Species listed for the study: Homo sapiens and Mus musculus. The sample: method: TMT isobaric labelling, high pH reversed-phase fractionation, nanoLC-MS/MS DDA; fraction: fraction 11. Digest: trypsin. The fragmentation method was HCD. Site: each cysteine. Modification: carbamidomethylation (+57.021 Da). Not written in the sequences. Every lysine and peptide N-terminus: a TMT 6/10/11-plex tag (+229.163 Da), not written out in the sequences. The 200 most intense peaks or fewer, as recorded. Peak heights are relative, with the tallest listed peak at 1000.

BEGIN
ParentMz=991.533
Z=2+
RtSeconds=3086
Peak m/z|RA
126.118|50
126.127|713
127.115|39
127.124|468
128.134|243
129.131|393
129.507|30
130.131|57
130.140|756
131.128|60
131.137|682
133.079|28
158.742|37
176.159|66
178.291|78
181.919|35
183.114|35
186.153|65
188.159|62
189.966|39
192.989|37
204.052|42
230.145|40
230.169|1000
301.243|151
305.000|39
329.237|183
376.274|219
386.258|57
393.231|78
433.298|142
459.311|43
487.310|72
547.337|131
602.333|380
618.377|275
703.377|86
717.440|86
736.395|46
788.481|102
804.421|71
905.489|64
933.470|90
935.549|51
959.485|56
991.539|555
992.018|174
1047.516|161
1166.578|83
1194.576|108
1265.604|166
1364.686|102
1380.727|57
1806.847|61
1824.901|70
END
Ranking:
  VGTDTTENFAVANGK, 99%
Calculated monoisotopic mass: 1981.0522 Da
Cleavages seen: 14 of 14
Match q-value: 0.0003
Source protein: Ubiquitin carboxyl-terminal hydrolase 10 (Usp10, P52479)
Residues: 267-281
Neutral mass: 1981.051 Da
Termini: one end was not made by the enzyme
Order not fixed by the main ion series: none
Fragment ions: tag ion = 230.169, tag reporter = 130.140, tag reporter = 126.127, tag reporter = 131.137, tag reporter = 127.124, tag reporter = 129.131, b4 = 602.333, y4 = 618.377, tag reporter = 128.134, y1 = 376.274, b1 = 329.237, b10 = 1265.604, b8 = 1047.516, a1 = 301.243, y2 = 433.298, y3 = 547.337, b9 = 1194.576, y6 = 788.481, b11 = 1364.686, b7 = 933.470, y5 = 717.440, b5 = 703.377, a9 = 1166.578, b3 = 487.310, b6 = 804.421, b2 = 386.258, y11 = 1380.727, tag reporter = 130.131, y7 = 935.549, tag reporter = 126.118, a3 = 459.311